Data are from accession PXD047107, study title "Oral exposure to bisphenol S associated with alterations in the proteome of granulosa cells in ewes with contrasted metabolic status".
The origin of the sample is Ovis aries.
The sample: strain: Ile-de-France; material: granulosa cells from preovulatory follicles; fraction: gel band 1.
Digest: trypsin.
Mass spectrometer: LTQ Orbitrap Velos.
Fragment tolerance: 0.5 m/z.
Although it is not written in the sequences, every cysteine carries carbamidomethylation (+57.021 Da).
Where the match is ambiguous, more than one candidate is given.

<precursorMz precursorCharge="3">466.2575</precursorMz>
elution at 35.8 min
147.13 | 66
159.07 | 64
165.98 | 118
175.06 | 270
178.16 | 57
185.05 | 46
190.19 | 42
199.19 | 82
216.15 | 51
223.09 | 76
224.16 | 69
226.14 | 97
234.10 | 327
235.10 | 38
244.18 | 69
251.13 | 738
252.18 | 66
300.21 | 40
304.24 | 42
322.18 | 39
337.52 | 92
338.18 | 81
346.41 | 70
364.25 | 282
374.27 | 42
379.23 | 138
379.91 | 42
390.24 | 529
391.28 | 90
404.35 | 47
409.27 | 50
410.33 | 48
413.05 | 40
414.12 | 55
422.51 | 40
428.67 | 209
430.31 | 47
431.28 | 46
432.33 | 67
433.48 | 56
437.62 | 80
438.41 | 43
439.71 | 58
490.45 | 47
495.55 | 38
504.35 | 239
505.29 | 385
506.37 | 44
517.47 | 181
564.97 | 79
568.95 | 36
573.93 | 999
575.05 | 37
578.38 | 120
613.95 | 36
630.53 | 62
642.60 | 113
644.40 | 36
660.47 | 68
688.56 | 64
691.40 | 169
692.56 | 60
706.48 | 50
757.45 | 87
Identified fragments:
ion	m/z
y1	147.13
imm(W)	159.07
y2-H2O	216.15
y2	234.10
b2	251.13
b3	364.25
y4	390.24
y4+i	391.28
y11^3	428.67
b8^2	504.35
y5	505.29
y5+i	506.37
y9^2	517.47
y10^2	573.93
b5	578.38
y11^2	642.60
y6	691.40
y6+i	692.56
b6	706.48
Top candidate: IHLVDKWN(+0.98)GVSK - 99%
Calculated monoisotopic mass: 1395.7510 Da
Precursor error: -0.3 ppm
Explained intensity: 62%
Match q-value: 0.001
Observed mass: 1395.751 Da